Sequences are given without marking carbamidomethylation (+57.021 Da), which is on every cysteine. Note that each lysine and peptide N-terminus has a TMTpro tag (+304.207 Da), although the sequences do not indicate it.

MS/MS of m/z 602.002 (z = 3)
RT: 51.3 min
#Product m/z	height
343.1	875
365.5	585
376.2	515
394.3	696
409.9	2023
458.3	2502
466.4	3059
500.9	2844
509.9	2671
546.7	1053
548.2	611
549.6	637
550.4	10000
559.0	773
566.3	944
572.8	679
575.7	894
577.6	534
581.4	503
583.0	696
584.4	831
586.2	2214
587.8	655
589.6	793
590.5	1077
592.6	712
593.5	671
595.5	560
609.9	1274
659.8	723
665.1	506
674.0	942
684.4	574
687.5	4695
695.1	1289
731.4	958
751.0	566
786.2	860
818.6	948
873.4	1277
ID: AQGSVALSVTQDPAR
Assignment confidence: very high
Competing matches: none
Mods: only the fixed ones; Chemical formula: C70[13C]7H131N21[15N]2O26; Calculated mass: 1802.9811 Da; Intensity explained: 68%; Cleavages seen: 8 of 14; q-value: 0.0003; Species: Mus musculus; Order not shown by the fragments: Q2-A6, P13-R15
Ions assigned: y3 = 343.1, y4 = 458.3, y5 = 586.2, y6 = 687.5, y7 = 786.2, y8 = 873.4, b1 = 376.2, b6 = 818.6, b6^2 = 409.9, b7^2 = 466.4, b8^2 = 509.9, b10^2 = 609.9, b11^2 = 674.0, b12^2 = 731.4, b8-18^2 = 500.9, b9-18^2 = 550.4

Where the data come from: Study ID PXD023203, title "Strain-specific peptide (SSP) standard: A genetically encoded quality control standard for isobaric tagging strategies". The material is from Mus musculus. Mouse liver proteins digested with trypsin, peptides labelled with TMTpro 16-plex, pooled 1:1 across channels, C18 SPE; Orbitrap Eclipse LC-MS with hrMS2, SPS-MS3 or RTS-MS3 acquisition, with or without FAIMS. Experimental condition: material: liver; mixed channels: liver from 8 mouse strains (129S1/SvImJ, A/J, C57BL/6J, CAST/EiJ, NOD/ShiLtJ, NZO/HlLtJ, PWK/PhJ, WSB/EiJ). The proteins underwent trypsin digestion. Instrument = Orbitrap Eclipse; fragmentation = CID. Fragment tolerance: 0.5 m/z.